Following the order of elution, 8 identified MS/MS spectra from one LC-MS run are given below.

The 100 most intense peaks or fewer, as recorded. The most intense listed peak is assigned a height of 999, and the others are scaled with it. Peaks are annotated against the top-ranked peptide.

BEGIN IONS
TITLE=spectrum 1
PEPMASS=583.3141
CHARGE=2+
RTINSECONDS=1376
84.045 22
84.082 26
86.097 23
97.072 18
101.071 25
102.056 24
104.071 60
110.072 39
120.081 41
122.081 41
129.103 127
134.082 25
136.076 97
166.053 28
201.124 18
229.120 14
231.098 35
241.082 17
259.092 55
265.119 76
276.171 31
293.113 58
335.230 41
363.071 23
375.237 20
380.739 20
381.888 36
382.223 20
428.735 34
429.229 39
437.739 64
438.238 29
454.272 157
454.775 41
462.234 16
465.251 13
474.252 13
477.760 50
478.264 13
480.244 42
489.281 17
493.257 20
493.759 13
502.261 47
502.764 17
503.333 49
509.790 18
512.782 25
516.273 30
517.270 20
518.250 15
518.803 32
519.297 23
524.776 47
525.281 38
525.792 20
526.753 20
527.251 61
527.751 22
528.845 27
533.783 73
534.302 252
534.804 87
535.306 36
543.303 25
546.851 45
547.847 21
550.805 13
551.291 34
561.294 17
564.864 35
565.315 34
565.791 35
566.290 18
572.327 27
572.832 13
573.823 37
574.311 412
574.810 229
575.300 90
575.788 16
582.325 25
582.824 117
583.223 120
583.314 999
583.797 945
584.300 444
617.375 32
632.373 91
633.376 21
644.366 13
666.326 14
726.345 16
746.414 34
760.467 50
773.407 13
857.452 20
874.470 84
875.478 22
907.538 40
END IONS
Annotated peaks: 375.237 y3; 503.333 y4; 632.373 y5; 760.467 y6; 380.739 y6++; 907.538 y7; 454.272 y7++; 259.092 b2; 474.252 b7++; 524.776 b8++; 201.124 y2-H2O; 509.790 y8-H2O++; 241.082 b2-H2O; 465.251 b7-H2O++; 102.056 a1; 231.098 a2; 574.311 prec-H2O++; 583.314 prec++; 84.045 Imm-E-H2O; 84.082 Imm-K-NH3; 120.081 Imm-F; 454.775 y7++ isotope; 525.281 b8++ isotope; 574.810 prec-H2O++ isotope; 633.376 y5 isotope
Top hit: EEFKEKRTV
Assignment confidence: 99%
Calculated monoisotopic mass: 1164.6139 Da; Mass error: -0.2 ppm; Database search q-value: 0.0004; Source protein: BolA-like protein 3 (BOLA3, Q53S33)
Likely co-fragmented peptide: YEQEKRNSL (2+), giving 293.113 b2; 489.281 y4; 617.375 y5; 746.414 y6; 874.470 y7

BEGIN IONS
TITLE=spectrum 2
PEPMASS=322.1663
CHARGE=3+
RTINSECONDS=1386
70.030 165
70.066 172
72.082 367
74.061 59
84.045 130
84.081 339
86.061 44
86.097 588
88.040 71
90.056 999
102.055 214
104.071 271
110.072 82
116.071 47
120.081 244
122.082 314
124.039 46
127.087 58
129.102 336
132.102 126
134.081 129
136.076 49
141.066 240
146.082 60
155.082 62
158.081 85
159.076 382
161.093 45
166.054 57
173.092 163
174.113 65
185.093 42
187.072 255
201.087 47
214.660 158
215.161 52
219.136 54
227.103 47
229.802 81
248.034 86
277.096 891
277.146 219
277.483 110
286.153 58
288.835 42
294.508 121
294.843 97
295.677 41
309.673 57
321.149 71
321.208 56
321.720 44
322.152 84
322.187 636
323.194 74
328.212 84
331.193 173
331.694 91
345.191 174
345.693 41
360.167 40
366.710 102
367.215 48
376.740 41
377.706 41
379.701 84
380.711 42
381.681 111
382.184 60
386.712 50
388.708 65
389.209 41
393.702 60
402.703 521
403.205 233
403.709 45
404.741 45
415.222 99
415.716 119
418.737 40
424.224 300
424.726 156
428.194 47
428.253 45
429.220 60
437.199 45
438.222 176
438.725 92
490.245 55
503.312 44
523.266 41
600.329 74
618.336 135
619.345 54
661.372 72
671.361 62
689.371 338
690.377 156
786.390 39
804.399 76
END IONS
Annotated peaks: 90.056 y1; 161.093 y2; 187.072 b2; 618.336 b5; 309.673 b5++; 689.371 b6; 345.191 b6++; 804.399 b7; 402.703 b7++; 438.222 b8++; 380.711 y7-H2O++; 600.329 b5-H2O; 671.361 b6-H2O; 786.390 b7-H2O; 393.702 b7-H2O++; 429.220 b8-H2O++; 159.076 a2; 490.245 internal RFAD; 503.312 internal KRFA; 84.045 Imm-E-H2O; 84.081 Imm-K-NH3; 88.040 Imm-D; 102.055 Imm-E; 120.081 Imm-F; 345.693 b6++ isotope; 403.205 b7++ isotope; 403.709 b7++ 2nd isotope; 438.725 b8++ isotope; 619.345 b5 isotope; 690.377 b6 isotope
Top hit: GEKRFADAA
Assignment confidence: 99%
Calculated monoisotopic mass: 963.4774 Da; Mass error: -0.3 ppm; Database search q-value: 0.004; Source protein: Nuclear pore complex protein Nup85 (NUP85, Q9BW27)

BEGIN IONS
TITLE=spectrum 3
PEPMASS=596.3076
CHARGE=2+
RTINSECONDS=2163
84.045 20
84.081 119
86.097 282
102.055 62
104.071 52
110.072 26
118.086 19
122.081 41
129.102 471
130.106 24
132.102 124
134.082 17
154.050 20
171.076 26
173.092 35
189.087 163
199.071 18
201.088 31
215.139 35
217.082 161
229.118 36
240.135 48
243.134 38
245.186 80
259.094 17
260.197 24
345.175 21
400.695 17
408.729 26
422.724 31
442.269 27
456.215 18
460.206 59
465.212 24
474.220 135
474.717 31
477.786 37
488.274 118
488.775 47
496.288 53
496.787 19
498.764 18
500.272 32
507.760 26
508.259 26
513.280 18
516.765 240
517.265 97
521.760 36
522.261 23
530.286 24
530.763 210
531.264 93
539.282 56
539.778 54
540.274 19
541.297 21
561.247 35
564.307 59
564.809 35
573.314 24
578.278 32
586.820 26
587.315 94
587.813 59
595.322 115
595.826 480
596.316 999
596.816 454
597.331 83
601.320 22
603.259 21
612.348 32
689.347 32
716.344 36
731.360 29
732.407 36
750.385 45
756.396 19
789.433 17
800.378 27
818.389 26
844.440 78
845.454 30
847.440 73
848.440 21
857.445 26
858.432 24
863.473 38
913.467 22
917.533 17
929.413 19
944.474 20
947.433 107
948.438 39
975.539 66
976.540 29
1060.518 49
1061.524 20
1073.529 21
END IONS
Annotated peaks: 132.102 y1; 245.186 y2; 732.407 y6; 847.440 y7; 975.539 y8; 488.274 y8++; 217.082 b2; 345.175 b3; 460.206 b4; 561.247 b5; 689.347 b6; 818.389 b7; 947.433 b8; 474.220 b8++; 1060.518 b9; 530.763 b9++; 199.071 b2-H2O; 800.378 b7-H2O; 400.695 b7-H2O++; 929.413 b8-H2O; 465.212 b8-H2O++; 521.760 b9-H2O++; 189.087 a2; 215.139 internal EI-CO; 243.134 internal EI; 259.094 internal EE; 500.272 internal KEEI; 84.045 Imm-E-H2O; 84.081 Imm-K-NH3; 86.097 Imm-L/I; 102.055 Imm-E; 474.717 b8++ isotope; 488.775 y8++ isotope; 522.261 b9-H2O++ isotope; 531.264 b9++ isotope; 848.440 y7 isotope; 948.438 b8 isotope; 976.540 y8 isotope; 1061.524 b9 isotope
Top hit: SEKDTKEEIL
Assignment confidence: 99%
Calculated monoisotopic mass: 1190.6030 Da; Mass error: -2.0 ppm; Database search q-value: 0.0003

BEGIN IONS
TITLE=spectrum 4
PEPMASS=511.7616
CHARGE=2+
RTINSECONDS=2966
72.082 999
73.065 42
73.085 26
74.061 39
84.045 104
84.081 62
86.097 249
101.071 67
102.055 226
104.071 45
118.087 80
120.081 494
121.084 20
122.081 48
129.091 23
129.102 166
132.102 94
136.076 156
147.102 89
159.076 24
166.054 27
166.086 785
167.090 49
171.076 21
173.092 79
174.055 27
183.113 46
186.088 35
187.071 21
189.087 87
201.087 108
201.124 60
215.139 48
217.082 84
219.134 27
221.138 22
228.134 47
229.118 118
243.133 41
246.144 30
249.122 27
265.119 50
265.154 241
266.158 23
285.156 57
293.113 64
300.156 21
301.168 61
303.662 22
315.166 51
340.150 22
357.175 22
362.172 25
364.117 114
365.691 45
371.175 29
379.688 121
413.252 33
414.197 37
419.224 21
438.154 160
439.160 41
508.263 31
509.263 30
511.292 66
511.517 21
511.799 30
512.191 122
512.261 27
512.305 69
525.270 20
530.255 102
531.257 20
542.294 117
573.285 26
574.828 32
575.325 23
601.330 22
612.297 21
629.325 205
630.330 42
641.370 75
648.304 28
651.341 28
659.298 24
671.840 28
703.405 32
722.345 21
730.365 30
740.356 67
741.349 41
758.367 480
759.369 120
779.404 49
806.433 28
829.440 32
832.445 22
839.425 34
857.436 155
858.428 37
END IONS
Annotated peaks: 166.086 y1; 265.154 y2; 806.433 y7; 217.082 b2; 530.255 b5; 629.325 b6; 315.166 b6++; 758.367 b7; 379.688 b7++; 857.436 b8; 612.297 b6-NH3; 740.356 b7-H2O; 371.175 b7-NH3++; 839.425 b8-H2O; 189.087 a2; 601.330 a6; 829.440 a8; 186.088 internal GQ; 201.124 internal VE-CO; 228.134 internal QV; 229.118 internal VE; 285.156 internal GQV; 357.175 internal QVE; 413.252 internal KGQV; 414.197 internal GQVE; 72.082 Imm-V; 84.045 Imm-E-H2O; 84.081 Imm-K-NH3; 101.071 Imm-Q; 102.055 Imm-E; 120.081 Imm-F; 73.085 Imm-V isotope; 121.084 Imm-F isotope; 167.090 y1 isotope; 266.158 y2 isotope; 531.257 b5 isotope; 630.330 b6 isotope; 759.369 b7 isotope
Top hit: SEKGQVEVF
Assignment confidence: 99%
Calculated monoisotopic mass: 1021.5080 Da; Mass error: +0.6 ppm; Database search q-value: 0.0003; Source protein: Glutamate-rich WD repeat-containing protein 1 (GRWD1, Q9BQ67)

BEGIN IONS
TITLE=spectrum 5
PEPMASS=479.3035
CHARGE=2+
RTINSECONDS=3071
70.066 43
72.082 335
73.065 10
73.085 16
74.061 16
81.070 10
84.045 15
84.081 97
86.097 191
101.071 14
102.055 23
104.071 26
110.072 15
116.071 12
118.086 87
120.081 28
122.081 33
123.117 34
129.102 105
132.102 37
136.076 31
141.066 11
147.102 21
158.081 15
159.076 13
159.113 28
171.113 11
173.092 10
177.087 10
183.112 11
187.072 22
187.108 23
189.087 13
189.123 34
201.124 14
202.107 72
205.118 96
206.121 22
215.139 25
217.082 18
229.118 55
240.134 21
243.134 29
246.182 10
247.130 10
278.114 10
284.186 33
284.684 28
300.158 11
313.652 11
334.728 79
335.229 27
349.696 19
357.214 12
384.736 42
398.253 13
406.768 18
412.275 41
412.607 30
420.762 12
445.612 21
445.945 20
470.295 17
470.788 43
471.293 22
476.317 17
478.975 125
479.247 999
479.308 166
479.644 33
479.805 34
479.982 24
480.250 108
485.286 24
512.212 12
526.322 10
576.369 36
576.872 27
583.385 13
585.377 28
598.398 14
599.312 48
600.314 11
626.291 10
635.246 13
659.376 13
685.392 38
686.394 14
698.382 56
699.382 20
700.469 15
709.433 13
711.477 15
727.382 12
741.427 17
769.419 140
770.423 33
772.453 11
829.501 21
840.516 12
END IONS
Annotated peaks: 118.086 y1; 247.130 y2; 700.469 y6; 829.501 y7; 357.214 b3; 598.398 b5; 711.477 b6; 840.516 b7; 420.762 b7++; 229.118 y2-H2O; 583.385 y5-H2O; 240.134 b2-H2O; 470.295 prec-H2O++; 470.788 prec-NH3++; 72.082 Imm-V; 84.045 Imm-E-H2O; 84.081 Imm-K-NH3; 86.097 Imm-L/I; 102.055 Imm-E; 73.085 Imm-V isotope; 471.293 prec-NH3++ isotope
Top hit: KEVKILEV
Assignment confidence: 98%
Calculated monoisotopic mass: 956.5906 Da; Mass error: +1.9 ppm; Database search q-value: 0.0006; Source protein: DnaJ homolog subfamily A member 2 (DNAJA2, O60884)

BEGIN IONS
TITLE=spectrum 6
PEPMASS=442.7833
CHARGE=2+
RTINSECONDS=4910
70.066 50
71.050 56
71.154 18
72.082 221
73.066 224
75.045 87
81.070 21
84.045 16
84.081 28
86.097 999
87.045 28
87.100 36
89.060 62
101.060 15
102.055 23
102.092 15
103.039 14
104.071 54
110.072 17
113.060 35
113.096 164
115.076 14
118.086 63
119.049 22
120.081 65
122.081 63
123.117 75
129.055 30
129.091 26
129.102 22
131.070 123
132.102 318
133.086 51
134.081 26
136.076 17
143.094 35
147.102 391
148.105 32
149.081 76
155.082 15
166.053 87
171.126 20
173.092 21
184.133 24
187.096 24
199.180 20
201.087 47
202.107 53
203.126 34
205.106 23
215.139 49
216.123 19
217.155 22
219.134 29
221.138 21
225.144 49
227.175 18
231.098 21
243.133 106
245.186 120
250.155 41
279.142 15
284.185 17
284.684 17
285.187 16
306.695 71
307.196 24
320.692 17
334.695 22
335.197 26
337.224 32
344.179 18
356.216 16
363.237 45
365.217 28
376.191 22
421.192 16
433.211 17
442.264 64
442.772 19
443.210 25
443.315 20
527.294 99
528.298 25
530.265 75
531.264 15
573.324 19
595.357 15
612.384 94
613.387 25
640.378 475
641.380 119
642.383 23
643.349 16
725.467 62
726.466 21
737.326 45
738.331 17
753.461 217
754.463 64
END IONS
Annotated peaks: 132.102 y1; 245.186 y2; 527.294 b5; 640.378 b6; 320.692 b6++; 753.461 b7; 227.175 y2-H2O; 612.384 a6; 725.467 a7; 84.045 Imm-E-H2O; 86.097 Imm-L/I; 102.055 Imm-E; 87.100 Imm-L/I isotope; 528.298 b5 isotope; 613.387 a6 isotope; 641.380 b6 isotope; 642.383 b6 2nd isotope; 726.466 a7 isotope; 754.463 b7 isotope
Top hit: GERLAILL
Assignment confidence: 85%
Calculated monoisotopic mass: 883.5491 Da; Mass error: +3.3 ppm; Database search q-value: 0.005; Source protein: AFG2-interacting ribosome maturation factor (AIRIM, Q9NX04)

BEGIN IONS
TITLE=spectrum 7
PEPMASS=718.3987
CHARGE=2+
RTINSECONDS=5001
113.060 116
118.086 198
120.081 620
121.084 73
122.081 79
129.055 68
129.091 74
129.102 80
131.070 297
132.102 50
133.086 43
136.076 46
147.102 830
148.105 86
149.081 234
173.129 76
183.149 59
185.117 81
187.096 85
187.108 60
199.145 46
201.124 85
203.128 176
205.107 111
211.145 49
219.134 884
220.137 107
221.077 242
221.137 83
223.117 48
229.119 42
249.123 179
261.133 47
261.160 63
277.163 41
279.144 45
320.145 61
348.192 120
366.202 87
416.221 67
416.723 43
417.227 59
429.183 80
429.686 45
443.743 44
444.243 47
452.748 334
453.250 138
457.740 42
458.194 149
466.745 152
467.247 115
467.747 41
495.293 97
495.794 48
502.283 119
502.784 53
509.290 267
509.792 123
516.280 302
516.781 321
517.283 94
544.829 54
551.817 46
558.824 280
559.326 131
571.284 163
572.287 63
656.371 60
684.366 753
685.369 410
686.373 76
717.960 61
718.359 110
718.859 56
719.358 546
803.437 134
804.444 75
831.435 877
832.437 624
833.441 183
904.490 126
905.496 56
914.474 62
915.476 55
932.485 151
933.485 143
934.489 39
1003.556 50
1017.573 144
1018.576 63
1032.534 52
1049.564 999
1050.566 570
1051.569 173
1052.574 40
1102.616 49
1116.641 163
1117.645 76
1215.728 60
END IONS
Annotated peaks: 221.077 y2; 320.145 y3; 211.145 b2; 904.490 b9; 452.748 b9++; 1017.573 b10; 509.290 b10++; 1116.641 b11; 558.824 b11++; 443.743 b9-H2O++; 183.149 a2; 444.243 b9-H2O++ isotope; 453.250 b9++ isotope; 509.792 b10++ isotope; 559.326 b11++ isotope; 905.496 b9 isotope; 1018.576 b10 isotope; 1117.645 b11 isotope
Top hit: LPSVEGLHAIVVSD
Assignment confidence: 90%
Calculated monoisotopic mass: 1434.7718 Da; Mass error: +7.7 ppm; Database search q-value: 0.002; Source protein: Ragulator complex protein LAMTOR3 (LAMTOR3, Q9UHA4)

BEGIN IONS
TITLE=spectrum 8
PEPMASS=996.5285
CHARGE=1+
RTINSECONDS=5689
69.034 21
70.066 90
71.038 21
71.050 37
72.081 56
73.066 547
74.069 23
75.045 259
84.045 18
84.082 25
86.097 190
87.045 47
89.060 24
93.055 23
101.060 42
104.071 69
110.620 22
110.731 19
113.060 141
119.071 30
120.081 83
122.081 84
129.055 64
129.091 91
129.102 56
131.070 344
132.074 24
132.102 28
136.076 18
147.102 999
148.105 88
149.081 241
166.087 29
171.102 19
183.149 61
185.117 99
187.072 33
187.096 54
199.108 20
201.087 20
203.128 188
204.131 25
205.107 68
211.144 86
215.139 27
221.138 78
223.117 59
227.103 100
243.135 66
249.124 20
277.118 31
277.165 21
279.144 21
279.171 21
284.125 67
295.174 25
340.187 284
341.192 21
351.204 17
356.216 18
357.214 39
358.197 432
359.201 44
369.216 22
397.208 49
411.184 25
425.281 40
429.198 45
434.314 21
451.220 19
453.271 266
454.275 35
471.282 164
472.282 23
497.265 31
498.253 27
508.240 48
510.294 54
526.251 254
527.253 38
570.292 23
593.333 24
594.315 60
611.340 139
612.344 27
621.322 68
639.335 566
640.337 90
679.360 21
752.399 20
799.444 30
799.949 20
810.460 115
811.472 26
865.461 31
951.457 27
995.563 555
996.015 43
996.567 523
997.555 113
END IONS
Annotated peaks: 132.102 y1; 358.197 y3; 471.282 y4; 810.460 y7; 187.072 b2; 284.125 b3; 397.208 b4; 526.251 b5; 639.335 b6; 243.135 y2-H2O; 340.187 y3-H2O; 453.271 y4-H2O; 508.240 b5-H2O; 621.322 b6-H2O; 369.216 a4; 498.253 a5; 611.340 a6; 356.216 internal LEL; 70.066 Imm-P; 84.045 Imm-E-H2O; 86.097 Imm-L/I; 341.192 y3-H2O isotope; 359.201 y3 isotope; 454.275 y4-H2O isotope; 472.282 y4 isotope; 527.253 b5 isotope; 612.344 a6 isotope; 640.337 b6 isotope
Top hit: GEPLELPEL
Assignment confidence: 99%
Calculated monoisotopic mass: 995.5175 Da; Mass error: +3.7 ppm; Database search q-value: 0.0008; Source protein: Condensin complex subunit 2 (NCAPH, Q15003)

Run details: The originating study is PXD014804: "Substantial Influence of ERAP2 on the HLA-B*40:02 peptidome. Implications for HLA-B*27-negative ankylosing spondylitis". The specimen is from Homo sapiens. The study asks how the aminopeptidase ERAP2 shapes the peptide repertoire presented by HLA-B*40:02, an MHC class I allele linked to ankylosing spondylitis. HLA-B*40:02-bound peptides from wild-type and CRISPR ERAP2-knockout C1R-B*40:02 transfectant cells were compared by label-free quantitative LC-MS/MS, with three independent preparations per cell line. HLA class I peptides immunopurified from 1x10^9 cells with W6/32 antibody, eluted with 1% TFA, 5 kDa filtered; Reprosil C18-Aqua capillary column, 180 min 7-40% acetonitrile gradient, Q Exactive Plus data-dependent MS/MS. Protease treatment was omitted before the peptides were measured. Tandem mass spectra were obtained by HCD.